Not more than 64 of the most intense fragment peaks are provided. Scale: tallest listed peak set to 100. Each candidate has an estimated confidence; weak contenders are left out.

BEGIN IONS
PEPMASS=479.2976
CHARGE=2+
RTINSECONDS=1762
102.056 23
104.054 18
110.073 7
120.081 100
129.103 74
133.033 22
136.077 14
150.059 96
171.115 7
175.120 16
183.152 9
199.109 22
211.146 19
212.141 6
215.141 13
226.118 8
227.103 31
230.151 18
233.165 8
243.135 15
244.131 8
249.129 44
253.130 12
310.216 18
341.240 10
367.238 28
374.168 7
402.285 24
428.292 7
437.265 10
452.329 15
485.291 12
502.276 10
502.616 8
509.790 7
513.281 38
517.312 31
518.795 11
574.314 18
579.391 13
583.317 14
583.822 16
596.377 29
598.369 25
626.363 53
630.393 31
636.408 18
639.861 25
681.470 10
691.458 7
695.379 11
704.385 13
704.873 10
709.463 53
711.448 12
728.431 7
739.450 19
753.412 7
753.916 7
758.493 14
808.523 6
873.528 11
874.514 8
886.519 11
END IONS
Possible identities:
1. TKPLVGIVM: probable
Elemental formula: C44H80N10O11S | Backbone bonds with an ion: 4 of 8 | Precursor neutral mass: 956.581 Da | Cleavage: one end was not made by the enzyme | Residues whose order the peaks leave open: T1-K2, P3-G6
Marked peaks: y1 at 150.059, y2 at 249.129, y7 at 728.431, b2 at 230.151, b6 at 596.377, b7 at 709.463, b8 at 808.523, b2-18 at 212.141, b7-18 at 691.458, a7 at 681.470, int PLV at 310.216, int PLVG at 367.238, int PLVGIV at 579.391, M immonium at 104.054

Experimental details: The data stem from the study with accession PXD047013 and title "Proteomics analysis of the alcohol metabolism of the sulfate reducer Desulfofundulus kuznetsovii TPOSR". Sampled organism(s): Desulfofundulus sp. TPOSR. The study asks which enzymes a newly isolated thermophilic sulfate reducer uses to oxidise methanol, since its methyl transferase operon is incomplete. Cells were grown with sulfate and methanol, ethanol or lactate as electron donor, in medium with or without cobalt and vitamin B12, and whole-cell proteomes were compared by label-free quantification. Sample details: strain: TPOSR (DSM 110707); genome: GCF_011393055.1; material: cells; treatment: methanol (20 mM) as electron donor; time: mid-exponential phase. Proteolysis: trypsin. Setup: Orbitrap Exploris 480, HCD.